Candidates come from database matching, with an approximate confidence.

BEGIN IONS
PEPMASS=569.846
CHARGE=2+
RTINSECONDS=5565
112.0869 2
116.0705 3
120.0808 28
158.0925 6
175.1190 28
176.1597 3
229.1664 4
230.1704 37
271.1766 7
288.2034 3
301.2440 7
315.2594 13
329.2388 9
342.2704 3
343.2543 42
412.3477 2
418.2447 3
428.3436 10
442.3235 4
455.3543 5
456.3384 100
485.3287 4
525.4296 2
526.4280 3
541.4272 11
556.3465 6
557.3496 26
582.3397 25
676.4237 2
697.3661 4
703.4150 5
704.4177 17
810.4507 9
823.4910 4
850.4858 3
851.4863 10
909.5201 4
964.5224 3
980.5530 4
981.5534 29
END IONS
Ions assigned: y1+ at 175.12; y2+ at 288.20; y4+ at 582.34; y5+ at 697.37; y6+ at 810.45; b1+ at 329.24; b2+ at 442.32; b3+ at 557.35; b4+ at 704.42; b5+ at 851.49; y1-NH3+ at 158.09; y2-NH3+ at 271.18; y3-NH3+ at 418.24; a1+ at 301.24; a4+ at 676.42; a5+ at 823.49; immonium R-NH3 at 112.09; immonium F at 120.08; tag ion at 230.17
Best match: [TMT6plex]-VIDFFLR
Probability: 99%
Formula: C53[13C]4H88N11[15N]O12 | Explained intensity: 47% | Protein match: Uncharacterized protein (Synpcc7942_2605, Q31JY4) | Protein positions: 93-99 | Taxon: Synechococcus elongatus | Residues whose order the peaks leave open: none

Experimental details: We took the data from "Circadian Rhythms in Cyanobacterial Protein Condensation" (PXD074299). Species: Synechococcus elongatus PCC 7942 = FACHB-805. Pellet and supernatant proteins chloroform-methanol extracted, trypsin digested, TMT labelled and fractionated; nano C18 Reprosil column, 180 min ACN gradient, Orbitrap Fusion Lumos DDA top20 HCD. Recorded for this sample: strain: PCC 7942; time: dusk; extract: insoluble pellet fraction. Digested with trypsin. Instrument: Orbitrap Fusion Lumos, HCD.